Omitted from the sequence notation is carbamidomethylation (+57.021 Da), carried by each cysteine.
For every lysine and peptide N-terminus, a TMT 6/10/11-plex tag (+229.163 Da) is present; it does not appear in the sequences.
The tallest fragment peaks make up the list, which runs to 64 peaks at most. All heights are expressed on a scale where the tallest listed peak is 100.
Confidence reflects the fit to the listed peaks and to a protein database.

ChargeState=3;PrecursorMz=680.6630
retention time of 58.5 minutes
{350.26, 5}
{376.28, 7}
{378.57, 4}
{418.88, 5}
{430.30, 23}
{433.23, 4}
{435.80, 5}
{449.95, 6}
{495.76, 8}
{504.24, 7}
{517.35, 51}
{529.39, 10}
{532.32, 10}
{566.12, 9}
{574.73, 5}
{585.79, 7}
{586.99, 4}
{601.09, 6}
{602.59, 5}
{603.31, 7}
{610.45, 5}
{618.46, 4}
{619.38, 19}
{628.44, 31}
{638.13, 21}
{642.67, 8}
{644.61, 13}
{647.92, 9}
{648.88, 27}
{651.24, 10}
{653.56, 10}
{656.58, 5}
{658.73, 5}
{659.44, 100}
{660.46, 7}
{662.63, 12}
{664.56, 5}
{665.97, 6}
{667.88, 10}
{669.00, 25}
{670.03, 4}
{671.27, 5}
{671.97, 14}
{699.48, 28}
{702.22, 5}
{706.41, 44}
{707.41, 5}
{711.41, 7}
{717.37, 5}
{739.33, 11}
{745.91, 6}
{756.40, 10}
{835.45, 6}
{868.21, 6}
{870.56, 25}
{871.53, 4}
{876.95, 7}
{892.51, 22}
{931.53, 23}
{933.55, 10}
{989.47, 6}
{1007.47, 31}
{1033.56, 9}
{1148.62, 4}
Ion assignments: 532.32 y4, 619.38 y5, 706.41 y6, 835.45 y7, 892.51 y8, 1007.47 y9, 504.24 y9 2+, 585.79 y10 2+, 642.67 y11 2+, 671.27 y12 2+, 529.39 b3, 628.44 b4, 699.48 b5, 1033.56 b8, 517.35 b8 2+, 1148.62 b9, 667.88 b11 2+, 711.41 b12 2+, 876.95 b15 2+, 933.55 b16 2+, 989.47 y9-H2O, 610.45 b4-H2O, 566.12 b9-H2O 2+, 745.91 b13-H2O 2+, 756.40 y14 2+ or b6, 870.56 b7 or y16 2+, 707.41 y6 13C
First choice: AVEVAGNYDGESSDELR
Assignment confidence: 0.99
Lower-ranked matches: n/a
Modified residues: only the fixed ones | Monoisotopic mass: 2038.9646 Da | Precursor error: +1.2 ppm | Intensity explained: 48% | Bond coverage: 13 of 16 | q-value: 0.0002 | From protein: Serine-protein kinase ATM (ATM, Q13315) | Taxon: Homo sapiens | Order not fixed by the main ion series: A1-E3, D14-E15

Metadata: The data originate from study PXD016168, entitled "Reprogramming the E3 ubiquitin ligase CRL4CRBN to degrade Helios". Sample origin: Homo sapiens. Experimental condition: run type: fraction series; strain: Jurkat; material: cells; health: T-cell acute lymphoblastic leukemia cell line; time: 4 hours; tmt channels: vehicle (DMSO) x3, ALV1 1 µM, ALV2 1 µM; fraction: 23. The protease used was trypsin. The peptide ions were fragmented by CID; the mass spectrometer was Orbitrap Fusion Lumos. Fragment tolerance: 0.5 m/z.